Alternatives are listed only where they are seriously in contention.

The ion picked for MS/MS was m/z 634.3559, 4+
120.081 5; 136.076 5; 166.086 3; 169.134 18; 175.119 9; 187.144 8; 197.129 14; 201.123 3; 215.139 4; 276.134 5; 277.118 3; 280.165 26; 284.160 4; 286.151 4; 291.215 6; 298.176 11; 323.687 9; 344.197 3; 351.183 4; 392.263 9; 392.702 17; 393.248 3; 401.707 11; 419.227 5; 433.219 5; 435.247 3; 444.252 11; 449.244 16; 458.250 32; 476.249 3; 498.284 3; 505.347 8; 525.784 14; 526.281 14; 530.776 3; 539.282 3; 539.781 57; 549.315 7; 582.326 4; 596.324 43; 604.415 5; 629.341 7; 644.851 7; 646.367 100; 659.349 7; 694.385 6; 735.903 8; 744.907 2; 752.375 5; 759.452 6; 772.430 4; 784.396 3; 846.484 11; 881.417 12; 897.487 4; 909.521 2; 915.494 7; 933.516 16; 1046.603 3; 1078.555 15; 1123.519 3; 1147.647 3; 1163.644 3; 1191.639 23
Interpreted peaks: {"y1+": 175.119, "y4+": 549.315, "y5+": 646.367, "y5++": 323.687, "y6+": 759.452, "y7+": 846.484, "y8+": 933.516, "y9+": 1046.603, "y10+": 1147.647, "b2+": 419.227, "b3+": 476.249, "b5++": 351.183, "b6++": 401.707, "b7+": 915.494, "b7++": 458.250, "b8+": 1078.555, "b8++": 539.781, "b9+": 1191.639, "b9++": 596.324, "b10++": 644.851, "b11++": 694.385, "b12++": 744.907, "y2-NH3+": 286.151, "y3-NH3+": 433.219, "y5-NH3+": 629.341, "b6-H2O+": 784.396, "b6-H2O++": 392.702, "b7-H2O+": 897.487, "b7-H2O++": 449.244, "b8-H2O++": 530.776, "b12-H2O++": 735.903, "a9+": 1163.644, "PV-CO internal": 169.134, "TL-CO internal": 187.144, "PV internal": 197.129, "VT internal": 201.123, "TL internal": 215.139, "FQ internal": 276.134, "PVT-H2O internal": 280.165, "PVT internal": 298.176, "PVF internal": 344.197, "imm. F": 120.081, "imm. Y": 136.076}
Ranking:
* [iTRAQ4plex]-HHGPQTLYLPVTLSSIPVFQR	secure
Modifications: an iTRAQ 4-plex tag on the N-terminus
Monoisotopic mass: 2533.3927 Da
Precursor error: +0.7 ppm
Backbone bonds with an ion: 16 of 20
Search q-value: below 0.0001
Species: Mus musculus
Neutral mass: 2533.394 Da

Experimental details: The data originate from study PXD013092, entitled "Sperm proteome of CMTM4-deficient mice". Sampled organism(s): Mus musculus. Sample conditions: material: sperm; itraq mix: Cmtm4 knockout and wild type. The digestion used trypsin. Instrument = Q Exactive.